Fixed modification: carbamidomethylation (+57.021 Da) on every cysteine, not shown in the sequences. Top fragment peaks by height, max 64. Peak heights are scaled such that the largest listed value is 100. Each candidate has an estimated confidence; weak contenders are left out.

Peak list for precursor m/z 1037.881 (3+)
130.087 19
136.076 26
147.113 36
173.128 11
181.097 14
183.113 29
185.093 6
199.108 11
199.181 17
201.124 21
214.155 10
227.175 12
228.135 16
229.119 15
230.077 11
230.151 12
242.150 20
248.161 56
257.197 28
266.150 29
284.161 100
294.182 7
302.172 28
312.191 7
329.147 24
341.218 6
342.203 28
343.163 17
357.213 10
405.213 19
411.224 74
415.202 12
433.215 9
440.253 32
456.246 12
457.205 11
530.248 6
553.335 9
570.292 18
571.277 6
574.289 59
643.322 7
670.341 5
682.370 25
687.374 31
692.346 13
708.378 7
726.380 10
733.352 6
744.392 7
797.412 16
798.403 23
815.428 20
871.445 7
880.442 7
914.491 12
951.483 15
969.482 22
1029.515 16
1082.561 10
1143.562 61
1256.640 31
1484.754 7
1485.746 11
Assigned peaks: y1-17 = 130.087 | imm Y = 136.076 | y1 = 147.113 | a2 = 173.128 | int. PT-18 = 181.097 | b2-18 = 183.113 | int. PT = 199.108 | int. LI-28 = 199.181 | b2 = 201.124 | int. IQ-28 = 214.155 | int. LI = 227.175 | int. IN = 228.135 | int. ID = 229.119 | int. ND = 230.077 | y2-18 = 230.151 | int. IQ = 242.150 | y2 = 248.161 | b3-18 = 284.161 | int. PTI-18 = 294.182 | b3 = 302.172 | int. PTI = 312.191 | int. NDV = 329.147 | int. LIN = 341.218 | int. LID = 342.203 | int. IND = 343.163 | a4 = 405.213 | y3 = 411.224 | b4-18 = 415.202 | b4 = 433.215 | int. PTIQ = 440.253 | int. DLIN = 456.246 | int. NDVQ = 457.205 | int. PTIQL = 553.335 | y4 = 574.289 | y5-17 = 670.341 | y5 = 687.374 | b7-18 = 726.380 | b7 = 744.392 | y6-18 = 797.412 | y6-17 = 798.403 | y6 = 815.428 | y7 = 914.491 | y8 = 1029.515 | y9 = 1143.562 | y10 = 1256.640 | y12 = 1484.754 | y12 13C = 1485.746
Proposed sequence: VTTMPTIQLEDTALIDLINDVQLYYTK
Est. probability: 0.99
Share of listed intensity explained: 83% | Bond coverage: 15 of 26 | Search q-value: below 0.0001 | Observed mass: 3110.621 Da

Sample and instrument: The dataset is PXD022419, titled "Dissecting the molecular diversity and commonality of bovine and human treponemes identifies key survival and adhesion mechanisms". Sample details: material: cell pellet. The proteins had been digested by trypsin. The instrument in this experiment was Q Exactive.